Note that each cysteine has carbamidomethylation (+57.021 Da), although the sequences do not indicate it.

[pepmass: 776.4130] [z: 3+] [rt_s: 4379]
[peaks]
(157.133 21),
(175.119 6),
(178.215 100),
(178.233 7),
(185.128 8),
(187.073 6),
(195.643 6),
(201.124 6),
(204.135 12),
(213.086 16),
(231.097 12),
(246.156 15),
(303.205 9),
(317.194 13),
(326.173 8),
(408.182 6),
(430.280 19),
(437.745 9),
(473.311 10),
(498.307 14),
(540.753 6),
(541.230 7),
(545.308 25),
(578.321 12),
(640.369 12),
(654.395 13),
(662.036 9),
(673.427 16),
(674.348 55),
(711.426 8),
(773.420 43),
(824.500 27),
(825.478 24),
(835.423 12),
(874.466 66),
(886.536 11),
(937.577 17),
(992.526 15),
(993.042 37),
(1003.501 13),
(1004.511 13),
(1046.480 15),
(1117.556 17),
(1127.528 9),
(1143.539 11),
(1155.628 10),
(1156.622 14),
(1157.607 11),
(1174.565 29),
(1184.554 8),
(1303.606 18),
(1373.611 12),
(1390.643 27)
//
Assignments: 175.119 is y1 +R, 246.156 is y2 +A, 317.194 is y3 +A, 430.280 is y4 +I, 545.308 is y5 +D, 674.348 is y6 +E, 773.420 is y7 +V, 874.466 is y8 +T, 1003.501 is y9 +E, 1117.556 is y10 +N, 1174.565 is y11 +G, 1303.606 is y12 +E, 1390.643 is y13 +S, 185.128 is b2 +AI, 498.307 is b4 +AK(gg), 654.395 is b6 +GV, 711.426 is b7 +G, 824.500 is b8 +I, 937.577 is b9 +I, 1373.611 is y13-NH3, 157.133 is a2, 187.073 is internal EG, 201.124 is internal IS, 213.086 is internal ET-H2O, 231.097 is internal ET, 1004.511 is y9 13C
Proposed peptide: AIAK(gg)GVGIISEGNETVEDIAAR
Assignment confidence: 99%
PTMs: a diglycine remnant of ubiquitin on K4
Monoisotopic mass: 2326.2129 Da
Error: +1.9 ppm
Backbone bonds with an ion: 18 of 21
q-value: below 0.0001
Observed mass: 2326.217 Da
Order not shown by the fragments: A1-I2, A3-K4, G5-V6

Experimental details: Taxonomy: Homo sapiens. The sample: strain: HEK293T; material: cells; genotype: mysterin RZ finger mutant (H4509A) overexpression; extract: K-ε-GG ubiquitin remnant peptide enrichment. The protease used was trypsin. Instrument = Orbitrap Fusion Lumos; fragmentation = HCD.